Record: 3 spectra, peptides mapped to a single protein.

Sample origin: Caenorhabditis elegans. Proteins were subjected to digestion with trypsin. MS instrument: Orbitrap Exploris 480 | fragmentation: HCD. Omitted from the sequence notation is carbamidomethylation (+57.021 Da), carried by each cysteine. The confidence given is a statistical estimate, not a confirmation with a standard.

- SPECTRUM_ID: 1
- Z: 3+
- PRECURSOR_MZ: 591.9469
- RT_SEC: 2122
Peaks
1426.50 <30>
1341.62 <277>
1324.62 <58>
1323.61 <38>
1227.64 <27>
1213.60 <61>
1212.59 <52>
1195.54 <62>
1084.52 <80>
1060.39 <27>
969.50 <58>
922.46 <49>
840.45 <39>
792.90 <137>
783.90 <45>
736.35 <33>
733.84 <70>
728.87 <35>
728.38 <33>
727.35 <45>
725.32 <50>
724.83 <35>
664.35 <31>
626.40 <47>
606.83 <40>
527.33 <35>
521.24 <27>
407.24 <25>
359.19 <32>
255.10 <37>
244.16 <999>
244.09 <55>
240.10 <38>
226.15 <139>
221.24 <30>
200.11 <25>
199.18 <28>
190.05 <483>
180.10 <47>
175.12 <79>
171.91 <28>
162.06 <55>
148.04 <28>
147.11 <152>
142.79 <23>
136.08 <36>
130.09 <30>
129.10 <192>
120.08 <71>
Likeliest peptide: (ac)-M(ox)EQDELRDQLVDPK
Confidence in the match: 99%
Ions assigned:
- y1-H2O, 129.10
- y1-NH3, 130.09
- y1, 147.11
- a1, 162.06
- y3^2, 180.10
- b1, 190.05
- y2-H2O, 226.15
- int QD, 244.09
- y2, 244.16
- b2-CH4SO, 255.10
- y3, 359.19
- y10^2, 606.83
- y11^2, 664.35
- y12^2, 728.38
- y13-H2O^2, 783.90
- y13^2, 792.90

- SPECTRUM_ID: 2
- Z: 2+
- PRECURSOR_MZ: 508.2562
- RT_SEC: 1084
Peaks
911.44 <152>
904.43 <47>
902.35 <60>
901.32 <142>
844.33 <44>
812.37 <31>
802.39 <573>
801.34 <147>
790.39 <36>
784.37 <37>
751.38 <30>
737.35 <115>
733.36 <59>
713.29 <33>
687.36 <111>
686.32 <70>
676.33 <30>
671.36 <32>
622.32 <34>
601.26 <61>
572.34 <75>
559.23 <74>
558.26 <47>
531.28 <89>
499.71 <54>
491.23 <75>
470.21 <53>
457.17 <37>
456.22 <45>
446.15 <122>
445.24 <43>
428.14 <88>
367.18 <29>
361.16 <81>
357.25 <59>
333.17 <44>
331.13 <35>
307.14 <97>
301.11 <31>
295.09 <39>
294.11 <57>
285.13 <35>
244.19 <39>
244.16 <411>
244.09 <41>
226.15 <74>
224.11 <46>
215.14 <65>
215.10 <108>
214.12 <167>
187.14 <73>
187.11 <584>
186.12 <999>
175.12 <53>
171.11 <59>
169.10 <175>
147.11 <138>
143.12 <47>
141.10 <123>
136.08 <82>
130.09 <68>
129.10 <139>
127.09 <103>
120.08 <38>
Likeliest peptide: NVDDSQLPK
Confidence in the match: 99%
Ions assigned:
- y1-H2O, 129.10
- y1-NH3, 130.09
- y1, 147.11
- a2, 186.12
- b2, 214.12
- y2-H2O, 226.15
- y2, 244.16
- int DSQ, 331.13
- y3, 357.25
- int DDSQ, 446.15
- y5, 572.34
- y6, 687.36
- y7-H2O, 784.37
- y7, 802.39

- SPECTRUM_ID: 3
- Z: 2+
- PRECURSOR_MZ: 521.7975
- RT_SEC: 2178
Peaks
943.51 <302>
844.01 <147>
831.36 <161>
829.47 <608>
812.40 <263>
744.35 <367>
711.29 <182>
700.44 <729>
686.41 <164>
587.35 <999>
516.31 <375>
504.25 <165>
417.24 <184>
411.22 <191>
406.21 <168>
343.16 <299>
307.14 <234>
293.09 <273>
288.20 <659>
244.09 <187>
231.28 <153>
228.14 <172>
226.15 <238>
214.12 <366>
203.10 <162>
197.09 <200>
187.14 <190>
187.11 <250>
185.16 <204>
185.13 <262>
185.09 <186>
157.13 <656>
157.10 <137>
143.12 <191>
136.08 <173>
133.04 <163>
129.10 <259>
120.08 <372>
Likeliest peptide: VNELAVELR
Confidence in the match: 99%
Ions assigned:
- int LA-CO, 157.13
- int LA, 185.13
- b2-NH3, 197.09
- b2, 214.12
- int NE, 244.09
- y2, 288.20
- b3, 343.16
- y3, 417.24
- y4, 516.31
- y5, 587.35
- y6, 700.44
- y7, 829.47
- y8, 943.51

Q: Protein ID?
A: Rho-associated protein kinase let-502 (let-502, P92199).

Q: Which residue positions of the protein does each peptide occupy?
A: MEQDELRDQLVDPK (1-14), VNELAVELR (507-515), NVDDSQLPK (1016-1024).

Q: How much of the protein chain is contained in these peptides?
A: 32 of its 1173 residues (3%).